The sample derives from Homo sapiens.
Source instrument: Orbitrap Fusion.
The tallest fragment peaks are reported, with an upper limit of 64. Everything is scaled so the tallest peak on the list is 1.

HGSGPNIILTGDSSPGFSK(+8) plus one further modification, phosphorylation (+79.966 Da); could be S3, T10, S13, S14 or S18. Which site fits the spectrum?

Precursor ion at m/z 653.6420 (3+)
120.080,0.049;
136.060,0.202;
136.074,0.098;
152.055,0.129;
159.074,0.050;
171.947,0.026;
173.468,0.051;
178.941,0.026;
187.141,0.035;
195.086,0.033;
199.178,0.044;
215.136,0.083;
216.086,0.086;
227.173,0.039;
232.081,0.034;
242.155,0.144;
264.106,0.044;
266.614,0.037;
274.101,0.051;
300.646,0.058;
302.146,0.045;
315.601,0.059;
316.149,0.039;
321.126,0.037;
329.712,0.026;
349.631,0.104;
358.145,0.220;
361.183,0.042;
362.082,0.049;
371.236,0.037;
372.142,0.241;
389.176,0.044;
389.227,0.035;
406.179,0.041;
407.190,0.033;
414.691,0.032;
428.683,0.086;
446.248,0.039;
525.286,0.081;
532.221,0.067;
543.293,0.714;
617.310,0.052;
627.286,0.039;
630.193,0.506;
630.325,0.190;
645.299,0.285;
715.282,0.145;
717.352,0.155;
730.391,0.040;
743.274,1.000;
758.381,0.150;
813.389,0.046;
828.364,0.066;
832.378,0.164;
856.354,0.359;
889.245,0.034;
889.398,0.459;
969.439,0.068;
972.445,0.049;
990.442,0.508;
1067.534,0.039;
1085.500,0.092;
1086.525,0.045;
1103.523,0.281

Take b6 at 630.193, b7 at 743.274 and y10 at 990.442: this evidence fits S3 and not T10. The site that agrees with b6 at 630.193, b7 at 743.274 and y10 at 990.442 is S3 and not S13. The ion evidence from b6 at 630.193, b7 at 743.274 and y10 at 990.442 matches a modified S3 and not a modification on S14. S3 carries the modification: HGS(ph)GPNIILTGDSSPGFSK(+8).

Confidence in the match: high
Peak assignments: 242.155 = y2, 389.227 = y3, 446.248 = y4, 543.293 = y5, 630.325 = y6, 717.352 = y7, 832.378 = y8, 889.398 = y9, 990.442 = y10, 1103.523 = y11, 195.086 = b2, 362.082 = b3, 630.193 = b6, 315.601 = b6++, 743.274 = b7, 372.142 = b7++, 856.354 = b8, 428.683 = b8++, 969.439 = b9, 525.286 = y5-H2O, 972.445 = y10-H2O, 1085.500 = y11-H2O, 264.106 = b3-H3PO4, 321.126 = b4-H3PO4, 532.221 = b6-H3PO4, 266.614 = b6-H3PO4++, 645.299 = b7-H3PO4, 758.381 = b8-H3PO4, 715.282 = a7, 828.364 = a8, 159.074 = internal TG, 187.141 = internal LT-CO, 199.178 = internal II-CO, 215.136 = internal LT, 227.173 = internal II, 274.101 = internal TGD, 302.146 = internal PGF, 389.176 = internal SPGF, 120.080 = immonium F